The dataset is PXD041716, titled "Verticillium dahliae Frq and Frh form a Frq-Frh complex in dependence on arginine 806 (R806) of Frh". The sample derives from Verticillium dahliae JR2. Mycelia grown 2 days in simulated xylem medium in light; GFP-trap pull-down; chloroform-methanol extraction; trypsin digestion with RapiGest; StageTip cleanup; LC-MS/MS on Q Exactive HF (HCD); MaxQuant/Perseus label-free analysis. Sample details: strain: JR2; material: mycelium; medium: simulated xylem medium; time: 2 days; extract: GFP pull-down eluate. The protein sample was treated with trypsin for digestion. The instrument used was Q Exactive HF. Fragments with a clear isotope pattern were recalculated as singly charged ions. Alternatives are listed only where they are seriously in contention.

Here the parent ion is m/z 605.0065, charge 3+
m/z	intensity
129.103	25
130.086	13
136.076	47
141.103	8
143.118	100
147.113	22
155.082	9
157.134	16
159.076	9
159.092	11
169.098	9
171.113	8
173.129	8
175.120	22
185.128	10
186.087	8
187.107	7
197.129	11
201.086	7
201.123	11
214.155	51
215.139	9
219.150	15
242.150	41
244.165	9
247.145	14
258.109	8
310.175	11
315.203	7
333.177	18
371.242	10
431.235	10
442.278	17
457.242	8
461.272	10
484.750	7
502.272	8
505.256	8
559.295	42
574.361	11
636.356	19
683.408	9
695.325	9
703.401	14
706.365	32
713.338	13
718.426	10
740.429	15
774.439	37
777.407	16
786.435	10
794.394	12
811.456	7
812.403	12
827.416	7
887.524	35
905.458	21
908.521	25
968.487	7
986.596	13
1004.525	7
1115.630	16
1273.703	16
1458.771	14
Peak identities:
- y1, 147.113
- y3, 333.177
- y4, 461.272
- y5, 574.361
- y6, 703.401
- y7, 774.439
- y8, 887.524
- y9, 986.596
- y10, 1115.630
- y12, 1273.703
- y14, 1458.771
- y15^2+, 786.435
- b1, 171.113
- b2, 242.150
- b8, 827.416
- y1-18, 129.103
- y1-17, 130.086
- a1, 143.118
- a2, 214.155
- int(AL-28), 157.134
- int(SA), 159.076
- int(AL), 185.128
- int(GQ), 186.087
- int(AE), 201.086
Top candidate: [Carbamidomethyl]-IALGQSAEVLAELKGEK
Probability: 85%
Lower-ranked matches: none
PTMs: carbamidomethylation on the N-terminus | Precursor error: -0.9 ppm | Cleavages seen: 13 of 16 | Protein's organism: Verticillium dahliae | Order taken from the database: G4-Q5, S6-A7, G15-E16